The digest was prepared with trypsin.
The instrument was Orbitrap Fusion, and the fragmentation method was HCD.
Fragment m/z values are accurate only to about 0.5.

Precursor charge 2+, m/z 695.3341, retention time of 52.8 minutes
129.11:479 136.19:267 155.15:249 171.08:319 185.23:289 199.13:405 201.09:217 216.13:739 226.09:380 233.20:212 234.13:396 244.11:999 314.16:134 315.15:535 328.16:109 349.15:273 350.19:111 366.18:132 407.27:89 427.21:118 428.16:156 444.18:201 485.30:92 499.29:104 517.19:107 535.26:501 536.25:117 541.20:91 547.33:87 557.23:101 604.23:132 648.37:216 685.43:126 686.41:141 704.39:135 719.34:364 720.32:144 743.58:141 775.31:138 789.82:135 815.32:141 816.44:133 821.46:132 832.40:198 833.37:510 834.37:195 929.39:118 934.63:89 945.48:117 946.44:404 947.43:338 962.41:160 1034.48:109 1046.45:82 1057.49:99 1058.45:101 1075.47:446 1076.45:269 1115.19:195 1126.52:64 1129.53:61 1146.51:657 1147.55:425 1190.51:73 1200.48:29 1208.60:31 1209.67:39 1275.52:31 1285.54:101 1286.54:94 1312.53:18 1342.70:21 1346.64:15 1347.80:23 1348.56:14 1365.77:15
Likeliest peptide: NEAELNALWDSK, 99%
Mods: none
Backbone bonds with an ion: 10 of 11
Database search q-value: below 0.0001
Neutral mass: 1388.654 Da
Fragment matches: {"y(1)-H2O": 129.11, "a(2)": 216.13, "b(2)-H2O": 226.09, "y(2)": 234.13, "b(2)": 244.11, "b(3)": 315.15, "y(3)": 349.15, "b(4)-NH3": 427.21, "b(4)": 444.18, "y(4)-H2O": 517.19, "y(4)": 535.26, "y(4) M+1": 536.25, "b(5)": 557.23, "y(5)": 648.37, "precursor-H2O²⁺": 686.41, "y(6)": 719.34, "y(6) M+1": 720.32, "y(7)": 833.37, "y(7) M+1": 834.37, "y(8)": 946.44, "y(9)-H2O": 1057.49, "y(9)-NH3": 1058.45, "y(9)": 1075.47, "y(9) M+1": 1076.45, "y(10)-NH3": 1129.53, "y(10)": 1146.51, "y(10) M+1": 1147.55, "y(11)": 1275.52}